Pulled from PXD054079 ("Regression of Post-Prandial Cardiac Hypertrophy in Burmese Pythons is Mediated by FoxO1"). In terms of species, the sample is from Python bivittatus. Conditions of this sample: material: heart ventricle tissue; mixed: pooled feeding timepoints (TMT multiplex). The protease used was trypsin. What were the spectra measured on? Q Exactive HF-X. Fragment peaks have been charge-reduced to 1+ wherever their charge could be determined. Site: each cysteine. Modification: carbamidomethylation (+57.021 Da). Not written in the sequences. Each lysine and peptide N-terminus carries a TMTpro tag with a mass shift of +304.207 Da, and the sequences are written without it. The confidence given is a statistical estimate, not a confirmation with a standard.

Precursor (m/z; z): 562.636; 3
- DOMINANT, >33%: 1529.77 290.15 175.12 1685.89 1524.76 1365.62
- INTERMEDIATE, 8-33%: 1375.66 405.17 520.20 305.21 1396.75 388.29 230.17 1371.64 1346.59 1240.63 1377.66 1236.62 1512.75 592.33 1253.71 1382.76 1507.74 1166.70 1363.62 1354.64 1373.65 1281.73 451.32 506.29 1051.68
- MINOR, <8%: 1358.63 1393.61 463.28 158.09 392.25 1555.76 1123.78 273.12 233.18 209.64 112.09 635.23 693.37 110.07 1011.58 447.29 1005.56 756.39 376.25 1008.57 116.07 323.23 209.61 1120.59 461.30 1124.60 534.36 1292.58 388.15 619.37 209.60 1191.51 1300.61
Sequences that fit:
#1 SNLKDDDDR 99%
Mods: only the fixed ones
Formula: C57[13C]14H118N16[15N]4O26
From protein: Cytoskeleton-associated protein 5 isoform X1 (CKAP5, A0A9F5IZQ9)
Residues: 1170-1178
Interpreted peaks: 175.12: y(1); 290.15: y(2); 405.17: y(3); 520.20: y(4); 635.23: y(5); 392.25: b(1); 506.29: b(2); 619.37: b(3); 1051.68: b(4); 1166.70: b(5); 1281.73: b(6); 1396.75: b(7); 756.39: b(8)(2+); 158.09: y(1)-17; 273.12: y(2)-17; 388.15: y(3)-17; 1685.89: precursor; 112.09: imm R-17; 305.21: tag ion